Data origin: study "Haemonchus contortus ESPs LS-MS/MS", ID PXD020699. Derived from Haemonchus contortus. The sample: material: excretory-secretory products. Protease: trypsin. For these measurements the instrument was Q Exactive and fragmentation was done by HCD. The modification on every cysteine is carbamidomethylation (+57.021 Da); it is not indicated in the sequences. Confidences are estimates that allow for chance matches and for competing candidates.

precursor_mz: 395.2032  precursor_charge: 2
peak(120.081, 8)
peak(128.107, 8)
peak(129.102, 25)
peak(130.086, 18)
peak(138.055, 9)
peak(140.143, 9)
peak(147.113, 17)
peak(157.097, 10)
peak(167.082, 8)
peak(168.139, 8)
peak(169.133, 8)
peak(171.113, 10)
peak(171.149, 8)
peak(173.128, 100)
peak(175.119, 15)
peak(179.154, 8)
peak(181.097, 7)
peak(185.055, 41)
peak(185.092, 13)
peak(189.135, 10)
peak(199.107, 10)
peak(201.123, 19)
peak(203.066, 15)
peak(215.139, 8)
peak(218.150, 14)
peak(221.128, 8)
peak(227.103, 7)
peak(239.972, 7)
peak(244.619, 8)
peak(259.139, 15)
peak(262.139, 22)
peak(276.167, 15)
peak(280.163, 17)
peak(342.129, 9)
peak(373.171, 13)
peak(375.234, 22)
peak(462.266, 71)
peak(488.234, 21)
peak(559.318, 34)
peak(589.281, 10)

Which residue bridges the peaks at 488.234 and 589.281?
Gap 101.047: threonine (T), residue mass 101.048.

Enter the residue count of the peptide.
7 amino acid residues.

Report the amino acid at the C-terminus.
That is lysine (K).

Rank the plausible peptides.
SLTPEDK
Match probability: 0.90
Not ruled out: n/a

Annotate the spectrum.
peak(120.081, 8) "?"
peak(128.107, 8) "?"
peak(129.102, 25) "y1-H2O"
peak(130.086, 18) "y1-NH3"
peak(138.055, 9) "?"
peak(140.143, 9) "?"
peak(147.113, 17) "y1"
peak(157.097, 10) "?"
peak(167.082, 8) "?"
peak(168.139, 8) "?"
peak(169.133, 8) "?"
peak(171.113, 10) "?"
peak(171.149, 8) "?"
peak(173.128, 100) "a2"
peak(175.119, 15) "?"
peak(179.154, 8) "?"
peak(181.097, 7) "?"
peak(185.055, 41) "?"
peak(185.092, 13) "?"
peak(189.135, 10) "?"
peak(199.107, 10) "?"
peak(201.123, 19) "b2"
peak(203.066, 15) "?"
peak(215.139, 8) "?"
peak(218.150, 14) "?"
peak(221.128, 8) "?"
peak(227.103, 7) "?"
peak(239.972, 7) "?"
peak(244.619, 8) "y4^2+"
peak(259.139, 15) "?"
peak(262.139, 22) "y2"
peak(276.167, 15) "?"
peak(280.163, 17) "?"
peak(342.129, 9) "PED internal"
peak(373.171, 13) "y3-H2O"
peak(375.234, 22) "?"
peak(462.266, 71) "?"
peak(488.234, 21) "y4"
peak(559.318, 34) "?"
peak(589.281, 10) "y5"

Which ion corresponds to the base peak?
The ion a2 accounts for m/z 173.128: the first 2 residues (SL), charge 1+, minus CO.

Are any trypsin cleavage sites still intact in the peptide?
None.